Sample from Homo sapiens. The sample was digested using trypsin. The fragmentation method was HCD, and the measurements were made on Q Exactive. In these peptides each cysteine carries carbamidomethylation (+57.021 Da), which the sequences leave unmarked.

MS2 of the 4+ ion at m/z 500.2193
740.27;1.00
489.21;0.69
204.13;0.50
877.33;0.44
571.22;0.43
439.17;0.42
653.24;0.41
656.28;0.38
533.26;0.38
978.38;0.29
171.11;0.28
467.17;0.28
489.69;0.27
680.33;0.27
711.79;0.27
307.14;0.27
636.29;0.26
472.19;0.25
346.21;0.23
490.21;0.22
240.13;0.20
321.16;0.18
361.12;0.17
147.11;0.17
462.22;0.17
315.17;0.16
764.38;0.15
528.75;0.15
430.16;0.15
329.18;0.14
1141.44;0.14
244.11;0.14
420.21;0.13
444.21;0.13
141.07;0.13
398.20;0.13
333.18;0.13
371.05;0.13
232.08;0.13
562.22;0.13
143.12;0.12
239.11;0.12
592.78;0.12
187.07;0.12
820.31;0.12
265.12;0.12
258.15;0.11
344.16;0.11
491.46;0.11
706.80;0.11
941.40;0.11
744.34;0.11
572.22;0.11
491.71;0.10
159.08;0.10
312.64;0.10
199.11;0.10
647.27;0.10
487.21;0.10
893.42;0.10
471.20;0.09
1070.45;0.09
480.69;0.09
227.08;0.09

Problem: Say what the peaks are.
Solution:
141.07 internal-TG-H2O
143.12 internal-GL-CO
147.11 y1
159.08 internal-TG
171.11 internal-GL
187.07 internal-GE
199.11 internal-PT
232.08 internal-AC
239.11 internal-TH
240.13 b2-H2O
258.15 b2
265.12 internal-YT
307.14 y2
329.18 b3
344.16 b6++
361.12 internal-EAC
420.21 b8-H2O++
430.16 y7-H2O++
439.17 y7++
467.17 y3
471.20 b4-H2O
472.19 b4-NH3
480.69 y8-H2O++
489.21 b4
489.69 y8++
562.22 y9-H2O++
571.22 y9++
647.27 y11-H2O++
653.24 y5
656.28 y11++
706.80 y12++
740.27 y6
744.34 b7
877.33 y7
978.38 y8
1141.44 y9

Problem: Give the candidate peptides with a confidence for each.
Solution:
1) KEACPTGLYTHSGECCK: 99%

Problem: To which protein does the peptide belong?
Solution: Tumor necrosis factor receptor superfamily member 16 (NGFR, P08138), residues 29 to 45.

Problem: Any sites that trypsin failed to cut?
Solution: n = 1; after K1.